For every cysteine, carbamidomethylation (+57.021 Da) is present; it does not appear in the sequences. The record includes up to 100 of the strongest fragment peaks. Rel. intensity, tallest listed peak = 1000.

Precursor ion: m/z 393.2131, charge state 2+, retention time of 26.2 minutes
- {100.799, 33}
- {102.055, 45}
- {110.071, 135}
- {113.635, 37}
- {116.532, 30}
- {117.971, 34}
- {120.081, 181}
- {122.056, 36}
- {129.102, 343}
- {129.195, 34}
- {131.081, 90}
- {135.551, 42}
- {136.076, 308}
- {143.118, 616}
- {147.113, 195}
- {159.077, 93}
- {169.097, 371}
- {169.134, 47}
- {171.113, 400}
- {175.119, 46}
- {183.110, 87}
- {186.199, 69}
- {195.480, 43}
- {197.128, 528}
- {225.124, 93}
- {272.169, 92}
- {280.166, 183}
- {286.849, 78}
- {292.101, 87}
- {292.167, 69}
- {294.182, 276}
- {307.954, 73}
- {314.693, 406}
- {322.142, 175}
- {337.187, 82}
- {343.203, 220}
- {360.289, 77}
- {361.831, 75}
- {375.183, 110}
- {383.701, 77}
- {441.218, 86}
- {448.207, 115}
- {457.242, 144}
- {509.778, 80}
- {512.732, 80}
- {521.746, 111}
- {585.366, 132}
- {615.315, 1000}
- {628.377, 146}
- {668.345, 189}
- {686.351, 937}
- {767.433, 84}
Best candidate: VASAYFK, probability 0.95
Molecular formula: C38H56N8O10 | Calculated monoisotopic mass: 784.4119 Da | Error: -0.4 ppm | Share of listed intensity explained: 54% | Residues the ladder does not order: S3-A4
Peaks accounted for: {"120.081": "imm F", "129.102": "y1-H2O", "131.081": "AS-CO internal", "136.076": "imm Y", "143.118": "a2", "147.113": "y1", "159.077": "AS internal", "171.113": "b2", "294.182": "y2", "322.142": "SAY internal", "457.242": "y3", "615.315": "y5", "668.345": "y6-H2O", "686.351": "y6"}

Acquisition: Sample details: run type: standard. Note that fragmentation was by HCD. Origin: chemical peptide synthesis.